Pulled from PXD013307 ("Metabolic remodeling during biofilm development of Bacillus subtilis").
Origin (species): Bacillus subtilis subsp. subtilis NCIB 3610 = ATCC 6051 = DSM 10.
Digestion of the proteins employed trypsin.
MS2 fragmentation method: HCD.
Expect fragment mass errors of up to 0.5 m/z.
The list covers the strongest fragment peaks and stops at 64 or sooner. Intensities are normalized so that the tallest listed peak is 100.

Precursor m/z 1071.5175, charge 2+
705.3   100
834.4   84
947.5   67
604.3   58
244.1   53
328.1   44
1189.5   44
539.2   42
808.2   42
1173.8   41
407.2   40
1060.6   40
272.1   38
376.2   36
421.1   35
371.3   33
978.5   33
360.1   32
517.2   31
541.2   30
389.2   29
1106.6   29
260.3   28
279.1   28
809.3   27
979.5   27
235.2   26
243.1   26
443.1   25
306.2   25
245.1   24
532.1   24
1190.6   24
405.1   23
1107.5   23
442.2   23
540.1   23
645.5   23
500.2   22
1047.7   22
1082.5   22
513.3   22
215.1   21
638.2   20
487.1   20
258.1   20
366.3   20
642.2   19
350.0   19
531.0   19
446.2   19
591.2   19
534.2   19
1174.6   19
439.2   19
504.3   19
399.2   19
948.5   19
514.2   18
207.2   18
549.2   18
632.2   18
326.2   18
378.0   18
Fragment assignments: 243.1 y2-NH3; 260.3 y2; 306.2 b3; 389.2 y3; 421.1 b4; 500.2 y4-NH3; 517.2 y4; 532.1 b5-NH3; 549.2 b5; 604.3 y5; 705.3 y6; 808.2 b7-NH3; 809.3 b7-NH3+i; 834.4 y7; 947.5 y8; 948.5 y8+i; 1060.6 y9; 1082.5 b9; 1189.5 y10; 1190.6 y10+i
Match: AAYDQFEQELLETSQELK
Match probability: 99%
Modifications: none
Theoretical neutral mass: 2141.0164 Da
Backbone bonds with an ion: 12 of 17
Source protein: Uncharacterized protein YfjA (yfjA, O31558)
Protein positions: 55-72
Species: Bacillus subtilis
Precursor neutral mass: 2141.020 Da
Residues the ladder does not order: A1-Y3, F6-Q8, L17-K18